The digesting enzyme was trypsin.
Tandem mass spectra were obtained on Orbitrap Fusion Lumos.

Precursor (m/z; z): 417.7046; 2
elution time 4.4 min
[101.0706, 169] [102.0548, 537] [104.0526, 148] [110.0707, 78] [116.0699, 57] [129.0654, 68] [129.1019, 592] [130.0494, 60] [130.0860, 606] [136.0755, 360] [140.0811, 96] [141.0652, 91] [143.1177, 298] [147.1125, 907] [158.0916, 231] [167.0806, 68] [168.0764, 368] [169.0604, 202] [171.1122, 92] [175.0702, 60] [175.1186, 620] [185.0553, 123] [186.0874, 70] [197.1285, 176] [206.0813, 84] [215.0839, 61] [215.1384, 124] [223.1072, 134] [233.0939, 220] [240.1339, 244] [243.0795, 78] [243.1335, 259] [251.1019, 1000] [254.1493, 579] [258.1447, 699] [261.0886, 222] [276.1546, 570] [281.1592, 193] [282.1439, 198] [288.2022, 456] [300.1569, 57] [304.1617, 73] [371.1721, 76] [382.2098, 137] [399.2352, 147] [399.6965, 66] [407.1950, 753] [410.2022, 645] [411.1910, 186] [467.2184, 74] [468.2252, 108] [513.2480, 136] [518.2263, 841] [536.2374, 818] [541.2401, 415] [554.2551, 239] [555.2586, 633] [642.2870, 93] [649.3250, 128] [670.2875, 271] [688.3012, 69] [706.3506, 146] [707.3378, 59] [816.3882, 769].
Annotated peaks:
y1 +K: 147.1125
y2 +E: 276.1546
y3 +M: 407.1950
y4 +E: 536.2374
y5 +I: 649.3250
y6 +G: 706.3506
b2 +QG: 186.0874
b6: 688.3012
y1-H2O: 129.1019
y1-NH3: 130.0860
y2-H2O: 258.1447
y4-H2O: 518.2263
b2-H2O: 168.0764
b2-NH3: 169.0604
b3-H2O: 281.1592
b3-NH3: 282.1439
b4-H2O: 410.2022
b4-NH3: 411.1910
b5-H2O: 541.2401
b6-H2O: 670.2875
a1: 101.0706
a2: 158.0916
internal GI-CO: 143.1177
internal GI: 171.1122
internal IE-CO: 215.1384
internal EM-CO: 233.0939
internal EM-H2O: 243.0795
internal IE: 243.1335
internal EM: 261.0886
internal GIE: 300.1569
imm(E): 102.0548
imm(M): 104.0526
Likeliest peptide: QGIEMEK
Probability correct: 99%
Modifications: none; Formula: C34H59N9O13S; Mass error: -0.8 ppm; Matched intensity: 61%; Bonds covered: 6 of 6; Order not shown by the fragments: none